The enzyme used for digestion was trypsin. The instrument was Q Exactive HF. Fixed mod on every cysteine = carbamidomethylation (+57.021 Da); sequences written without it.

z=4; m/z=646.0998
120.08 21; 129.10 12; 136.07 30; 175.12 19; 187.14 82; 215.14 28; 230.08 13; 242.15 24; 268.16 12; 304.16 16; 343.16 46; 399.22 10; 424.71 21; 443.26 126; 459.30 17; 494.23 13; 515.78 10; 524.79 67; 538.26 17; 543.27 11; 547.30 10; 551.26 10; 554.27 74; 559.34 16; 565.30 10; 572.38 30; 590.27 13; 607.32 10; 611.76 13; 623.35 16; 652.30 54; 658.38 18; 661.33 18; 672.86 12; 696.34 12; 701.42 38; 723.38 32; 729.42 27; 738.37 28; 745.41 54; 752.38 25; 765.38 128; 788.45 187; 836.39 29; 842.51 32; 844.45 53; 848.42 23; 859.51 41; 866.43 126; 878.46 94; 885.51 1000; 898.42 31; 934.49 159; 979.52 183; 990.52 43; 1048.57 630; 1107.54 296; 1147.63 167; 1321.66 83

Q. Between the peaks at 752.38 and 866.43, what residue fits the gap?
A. With a residue mass of 114.04, asparagine (N) matches the gap of 114.05.

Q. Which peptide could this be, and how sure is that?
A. TLTAVHENILNDLVYPSEIVGKR
ID confidence: 0.99

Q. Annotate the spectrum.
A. {"175.12": "y1", "459.30": "y4", "572.38": "y5", "701.42": "y6", "788.45": "y7", "885.51": "y8", "443.26": "y8^2", "1048.57": "y9", "524.79": "y9^2", "1147.63": "y10", "215.14": "b2", "623.35": "b6", "752.38": "b7", "866.43": "b8", "979.52": "b9", "1321.66": "b12", "661.33": "b12^2", "515.78": "y9-H2O^2", "848.42": "b8-H2O", "424.71": "b8-H2O^2", "187.14": "a2", "230.08": "internal-ND", "343.16": "internal-LND", "399.22": "internal-EIVG", "494.23": "internal-HENI", "136.07": "imm Y"}